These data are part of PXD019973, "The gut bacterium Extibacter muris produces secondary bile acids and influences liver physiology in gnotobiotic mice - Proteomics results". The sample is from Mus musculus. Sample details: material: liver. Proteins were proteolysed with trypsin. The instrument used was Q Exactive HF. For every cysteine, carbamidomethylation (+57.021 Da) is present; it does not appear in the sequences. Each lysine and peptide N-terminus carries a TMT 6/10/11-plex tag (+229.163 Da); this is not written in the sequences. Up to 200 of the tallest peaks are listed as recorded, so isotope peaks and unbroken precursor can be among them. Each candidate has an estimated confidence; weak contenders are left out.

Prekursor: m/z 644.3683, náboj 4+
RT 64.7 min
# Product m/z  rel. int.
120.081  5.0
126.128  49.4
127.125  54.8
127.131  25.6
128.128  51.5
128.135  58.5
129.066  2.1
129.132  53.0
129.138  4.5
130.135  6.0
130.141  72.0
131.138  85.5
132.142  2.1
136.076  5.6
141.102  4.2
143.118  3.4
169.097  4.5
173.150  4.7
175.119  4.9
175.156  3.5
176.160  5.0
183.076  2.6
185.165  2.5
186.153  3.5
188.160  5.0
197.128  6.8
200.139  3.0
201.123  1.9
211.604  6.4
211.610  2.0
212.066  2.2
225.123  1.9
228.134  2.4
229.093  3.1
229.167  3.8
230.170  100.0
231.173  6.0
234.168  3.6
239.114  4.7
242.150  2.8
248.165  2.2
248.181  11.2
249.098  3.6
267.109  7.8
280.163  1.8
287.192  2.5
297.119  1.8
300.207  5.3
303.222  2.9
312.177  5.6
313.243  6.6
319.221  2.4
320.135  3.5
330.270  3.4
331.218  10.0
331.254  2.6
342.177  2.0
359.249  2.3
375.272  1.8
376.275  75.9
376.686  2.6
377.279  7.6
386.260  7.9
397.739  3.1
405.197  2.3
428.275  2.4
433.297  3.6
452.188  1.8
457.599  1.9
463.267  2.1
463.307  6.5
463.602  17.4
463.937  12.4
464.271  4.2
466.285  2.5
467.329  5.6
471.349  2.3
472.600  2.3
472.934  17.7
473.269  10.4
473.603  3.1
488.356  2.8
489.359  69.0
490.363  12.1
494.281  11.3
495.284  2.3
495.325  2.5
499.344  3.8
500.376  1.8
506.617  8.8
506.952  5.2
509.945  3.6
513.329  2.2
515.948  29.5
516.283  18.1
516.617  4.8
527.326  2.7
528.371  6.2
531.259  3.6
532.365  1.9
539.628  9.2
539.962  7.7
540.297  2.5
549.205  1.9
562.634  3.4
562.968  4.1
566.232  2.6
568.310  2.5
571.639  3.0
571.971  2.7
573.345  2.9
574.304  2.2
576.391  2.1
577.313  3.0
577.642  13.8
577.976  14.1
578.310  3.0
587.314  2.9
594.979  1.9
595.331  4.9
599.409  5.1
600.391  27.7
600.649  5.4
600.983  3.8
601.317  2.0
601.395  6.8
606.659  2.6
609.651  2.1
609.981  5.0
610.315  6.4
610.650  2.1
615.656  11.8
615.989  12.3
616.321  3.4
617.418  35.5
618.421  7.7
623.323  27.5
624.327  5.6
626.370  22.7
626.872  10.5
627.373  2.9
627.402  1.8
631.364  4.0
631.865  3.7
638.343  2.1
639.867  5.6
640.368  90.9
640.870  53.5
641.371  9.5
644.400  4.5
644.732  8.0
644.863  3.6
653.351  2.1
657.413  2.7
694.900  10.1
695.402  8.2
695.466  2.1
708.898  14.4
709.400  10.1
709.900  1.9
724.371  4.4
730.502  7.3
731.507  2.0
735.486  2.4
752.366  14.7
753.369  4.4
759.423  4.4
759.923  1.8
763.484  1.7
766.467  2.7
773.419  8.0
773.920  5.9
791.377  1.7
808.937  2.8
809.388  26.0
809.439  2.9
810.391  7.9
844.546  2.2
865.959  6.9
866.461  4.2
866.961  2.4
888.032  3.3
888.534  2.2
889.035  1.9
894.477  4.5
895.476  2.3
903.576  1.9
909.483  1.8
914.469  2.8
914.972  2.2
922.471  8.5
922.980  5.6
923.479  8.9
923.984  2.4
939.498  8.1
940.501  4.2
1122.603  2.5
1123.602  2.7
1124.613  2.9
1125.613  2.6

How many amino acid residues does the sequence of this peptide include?
Residue count: 16.

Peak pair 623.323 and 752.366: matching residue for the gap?
It works out to 129.043, which fits glutamate (E) (residue mass 129.043).

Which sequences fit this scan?
- TYEEGLKHEANNLQLK (prob. 0.99)

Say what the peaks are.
[(126.128, "tag reporter"), (127.125, "tag reporter"), (127.131, "tag reporter"), (128.128, "tag reporter"), (128.135, "tag reporter"), (129.132, "tag reporter"), (129.138, "tag reporter"), (130.135, "tag reporter"), (130.141, "tag reporter"), (131.138, "tag reporter"), (132.142, "tag reporter 13C"), (136.076, "immonium Y"), (200.139, "internal NL-28"), (228.134, "internal NL"), (229.093, "internal NN"), (230.170, "cleaved tag"), (231.173, "cleaved tag 13C"), (239.114, "internal HE-28"), (242.150, "internal LQ"), (249.098, "internal HE-18"), (267.109, "internal HE"), (303.222, "a1"), (331.218, "b1"), (342.177, "internal NNL"), (359.249, "y1-17"), (376.275, "y1"), (377.279, "y1 13C"), (452.188, "internal HEAN"), (466.285, "a2"), (467.329, "internal KH-28"), (471.349, "y2-18"), (472.934, "b8(3+)"), (473.269, "b8(3+) 13C"), (473.603, "b8(3+) 13C2"), (489.359, "y2"), (490.363, "y2 13C"), (494.281, "b2"), (495.284, "b2 13C"), (495.325, "internal KH"), (515.948, "b9(3+)"), (516.283, "b9(3+) 13C"), (516.617, "b9(3+) 13C2"), (528.371, "internal GLK"), (539.628, "b10(3+)"), (539.962, "b10(3+) 13C"), (540.297, "b10(3+) 13C2"), (577.642, "b11(3+)"), (577.976, "b11(3+) 13C"), (578.310, "b11(3+) 13C2"), (595.331, "a3"), (599.409, "y3-18"), (600.391, "y3-17"), (615.656, "b12(3+)"), (615.989, "b12(3+) 13C"), (616.321, "b12(3+) 13C2"), (617.418, "y3"), (618.421, "y3 13C"), (623.323, "b3"), (624.327, "b3 13C"), (631.364, "b7-18(2+)"), (631.865, "b7-18(2+) 13C"), (639.867, "precursor-18(4+)"), (640.368, "b7(2+)"), (640.870, "b7(2+) 13C"), (641.371, "b7(2+) 13C2"), (653.351, "b13(3+)"), (657.413, "internal EGLK"), (695.402, "internal KHEA"), (708.898, "b8(2+)"), (709.400, "b8(2+) 13C"), (709.900, "b8(2+) 13C2"), (724.371, "a4"), (730.502, "y4"), (731.507, "y4 13C"), (752.366, "b4"), (753.369, "b4 13C"), (773.419, "b9(2+)"), (773.920, "b9(2+) 13C"), (791.377, "b5-18"), (808.937, "b10(2+)"), (809.388, "b5"), (809.439, "b10(2+) 13C"), (810.391, "b5 13C"), (844.546, "y5"), (865.959, "b11(2+)"), (866.461, "b11(2+) 13C"), (866.961, "b11(2+) 13C2"), (894.477, "a6"), (895.476, "a6 13C"), (914.469, "b12-17(2+)"), (914.972, "b12-17(2+) 13C"), (922.471, "b6"), (923.479, "b6 13C")]

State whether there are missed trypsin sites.
Missed after K7; count 1.